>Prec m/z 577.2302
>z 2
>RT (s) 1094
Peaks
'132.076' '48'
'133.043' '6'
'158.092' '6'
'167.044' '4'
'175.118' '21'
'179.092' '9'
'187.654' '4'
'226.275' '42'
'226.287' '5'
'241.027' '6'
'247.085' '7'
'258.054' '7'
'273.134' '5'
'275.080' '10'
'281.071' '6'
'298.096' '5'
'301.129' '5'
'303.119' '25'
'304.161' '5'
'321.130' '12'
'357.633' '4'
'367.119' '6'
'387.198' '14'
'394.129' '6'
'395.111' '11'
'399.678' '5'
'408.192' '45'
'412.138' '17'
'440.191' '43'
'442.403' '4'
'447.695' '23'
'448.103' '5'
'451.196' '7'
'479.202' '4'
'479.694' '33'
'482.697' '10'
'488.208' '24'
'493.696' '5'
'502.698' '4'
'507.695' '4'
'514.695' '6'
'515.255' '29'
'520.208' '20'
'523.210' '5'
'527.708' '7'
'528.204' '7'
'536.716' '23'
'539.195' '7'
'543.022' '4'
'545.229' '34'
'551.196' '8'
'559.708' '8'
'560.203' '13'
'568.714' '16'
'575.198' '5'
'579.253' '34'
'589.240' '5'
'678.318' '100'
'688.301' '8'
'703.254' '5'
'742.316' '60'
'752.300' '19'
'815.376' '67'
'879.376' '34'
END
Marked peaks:
  133.04 imm C(cam)
  158.09 y1-NH3+
  175.12 y1+
  247.09 a2+
  258.05 b2-NH3+
  275.08 b2+
  304.16 y2+
  387.20 y3-CH4SO+
  394.13 b3-H2O+
  395.11 b3-NH3+
  408.19 y6-CH4SO++
  412.14 b3+
  440.19 y6++
  451.20 y3+
  488.21 y7-CH4SO++
  515.26 y4-CH4SO+
  520.21 y7++
  545.23 p-CH4SO++
  568.71 p-NH3++
  575.20 b4+
  579.25 y4+
  678.32 y5-CH4SO+
  703.25 b5+
  742.32 y5+
  815.38 y6-CH4SO+
  879.38 y6+
Proposed peptide: NC[Carbamidomethyl]HYQM[Oxidation]ER (confidence 99%)
Chemical formula: C45H68N16O16S2; Intensity explained: 61%; Cleavages seen: 7 of 7; Organism: Chlamydomonas reinhardtii; Measured neutral mass: 1152.446 Da; Order not fixed by the main ion series: none

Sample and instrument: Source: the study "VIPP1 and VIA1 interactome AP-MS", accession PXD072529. Organisms in this study: Synechocystis sp. PCC 6803 and Chlamydomonas reinhardtii. Recorded for this sample: extract: co-immunoprecipitation eluate, in-gel trypsin digest. Proteolysis was carried out with trypsin. Which fragmentation method? HCD.